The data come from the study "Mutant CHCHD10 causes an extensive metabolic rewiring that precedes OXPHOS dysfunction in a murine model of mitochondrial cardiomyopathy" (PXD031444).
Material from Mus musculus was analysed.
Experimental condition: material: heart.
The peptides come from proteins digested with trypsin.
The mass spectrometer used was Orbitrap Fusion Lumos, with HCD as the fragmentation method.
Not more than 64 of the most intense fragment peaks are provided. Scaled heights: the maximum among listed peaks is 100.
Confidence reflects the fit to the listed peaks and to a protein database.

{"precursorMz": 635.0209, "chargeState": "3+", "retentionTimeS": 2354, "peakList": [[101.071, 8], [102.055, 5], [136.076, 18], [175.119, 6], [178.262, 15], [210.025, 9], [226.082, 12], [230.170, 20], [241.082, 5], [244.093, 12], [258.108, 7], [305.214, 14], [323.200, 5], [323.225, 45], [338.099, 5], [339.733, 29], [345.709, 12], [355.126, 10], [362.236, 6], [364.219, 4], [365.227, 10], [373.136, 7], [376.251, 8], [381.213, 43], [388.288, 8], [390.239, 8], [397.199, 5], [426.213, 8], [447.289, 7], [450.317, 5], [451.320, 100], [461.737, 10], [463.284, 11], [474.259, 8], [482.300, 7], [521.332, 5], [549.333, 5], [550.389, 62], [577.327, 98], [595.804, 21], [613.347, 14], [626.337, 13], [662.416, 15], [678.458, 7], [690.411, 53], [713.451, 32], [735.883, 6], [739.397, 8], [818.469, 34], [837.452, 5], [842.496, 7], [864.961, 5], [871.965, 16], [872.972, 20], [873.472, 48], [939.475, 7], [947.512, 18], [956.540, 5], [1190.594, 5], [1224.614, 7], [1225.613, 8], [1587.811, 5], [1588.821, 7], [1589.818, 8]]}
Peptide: [TMTpro]-GTNIQENEYVK[TMTpro] (near certain)
PTMs: a TMTpro tag on the N-terminus and a TMTpro tag on K11 | Calculated mass: 1902.0344 Da | Bond coverage: 10 of 10 | Source protein: Protein pelota homolog (Pelo, Q80X73) | Position in protein: 85-95 | Residues whose order the peaks leave open: none
Peak identities:
| m/z | ion |
|---|---|
| 451.320 | y1 |
| 550.389 | y2 |
| 713.451 | y3 |
| 842.496 | y4 |
| 956.540 | y5 |
| 362.236 | b1 |
| 463.284 | b2 |
| 577.327 | b3 |
| 690.411 | b4 |
| 818.469 | b5 |
| 947.512 | b6 |
| 1190.594 | b8 |
| 549.333 | a3 |
| 662.416 | a4 |
| 226.082 | internal EN-H2O |
| 244.093 | internal EN |
| 258.108 | internal QE |
| 355.126 | internal ENE-H2O |
| 373.136 | internal ENE |
| 101.071 | immonium Q |
| 102.055 | immonium E |
| 136.076 | immonium Y |
| 305.214 | whole tag |
Apparently also in the isolation window: [TMTpro]-AAYEAELGDARK[TMTpro], charge 3, m/z 634.69; its peaks: b2 447.289, y3 678.458, b4 739.397, b6 939.475, b9 1224.614